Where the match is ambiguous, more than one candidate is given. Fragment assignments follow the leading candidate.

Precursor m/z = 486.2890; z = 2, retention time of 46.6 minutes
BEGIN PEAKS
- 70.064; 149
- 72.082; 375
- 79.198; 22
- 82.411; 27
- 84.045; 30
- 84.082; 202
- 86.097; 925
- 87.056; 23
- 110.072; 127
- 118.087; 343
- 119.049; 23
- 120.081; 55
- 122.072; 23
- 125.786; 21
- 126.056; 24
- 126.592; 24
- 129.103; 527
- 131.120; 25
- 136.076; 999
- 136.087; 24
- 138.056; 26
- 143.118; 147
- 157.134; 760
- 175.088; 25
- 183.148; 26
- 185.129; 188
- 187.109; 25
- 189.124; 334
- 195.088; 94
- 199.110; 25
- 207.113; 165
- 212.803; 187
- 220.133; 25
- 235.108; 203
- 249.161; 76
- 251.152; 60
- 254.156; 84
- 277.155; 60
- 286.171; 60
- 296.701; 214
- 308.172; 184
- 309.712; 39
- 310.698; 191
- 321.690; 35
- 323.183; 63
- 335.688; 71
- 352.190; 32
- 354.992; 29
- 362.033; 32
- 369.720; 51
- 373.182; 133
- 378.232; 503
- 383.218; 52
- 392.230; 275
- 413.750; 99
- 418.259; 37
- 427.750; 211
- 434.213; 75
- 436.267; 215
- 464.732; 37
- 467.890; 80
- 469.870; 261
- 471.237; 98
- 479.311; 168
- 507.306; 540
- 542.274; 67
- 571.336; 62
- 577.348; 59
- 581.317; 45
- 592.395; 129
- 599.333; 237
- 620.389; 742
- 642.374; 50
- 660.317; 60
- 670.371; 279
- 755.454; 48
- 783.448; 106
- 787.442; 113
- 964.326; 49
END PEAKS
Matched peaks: 118.087 y1 +V, 189.124 y2 +A, 352.190 y3 +Y, 787.442 y7, 185.129 b2 +AL, 507.306 b5 +KGH, 254.156 b5++, 620.389 b6 +L, 310.698 b6++, 783.448 b7 +Y, 392.230 b7++, 427.750 b8++ +A, 157.134 a2, 479.311 a5, 592.395 a6, 755.454 a7, 195.088 int(GH), 207.113 int(YA-CO), 235.108 int(YA), 249.161 int(LY-CO), 251.152 int(HL), 277.155 int(LY), 308.172 int(GHL), 323.183 int(KGH), 436.267 int(LKGH), 471.237 int(GHLY), 72.082 imm(V), 84.082 imm(K-NH3), 86.097 imm(L/I), 110.072 imm(H), 136.076 imm(Y)
Match: ALKGHLYAV (95%)
Modified residues: none
Elemental formula: C46H74N12O11
Calculated monoisotopic mass: 970.5600 Da
Mass error: +3.5 ppm
Intensity explained: 66%
Bonds covered: 5 of 8
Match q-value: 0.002
Observed mass: 970.563 Da
Residues the ladder does not order: A1-L2, K3-H5

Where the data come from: The sample under study is from Homo sapiens. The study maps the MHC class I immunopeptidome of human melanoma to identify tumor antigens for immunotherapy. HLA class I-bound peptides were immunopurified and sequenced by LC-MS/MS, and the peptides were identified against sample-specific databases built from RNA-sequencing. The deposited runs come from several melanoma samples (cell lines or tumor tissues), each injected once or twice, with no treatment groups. Conditions of this sample: extract: MHC class I immunoprecipitated peptides. Digestion: none; peptides measured without protease treatment. Instrument of acquisition: orbitrap.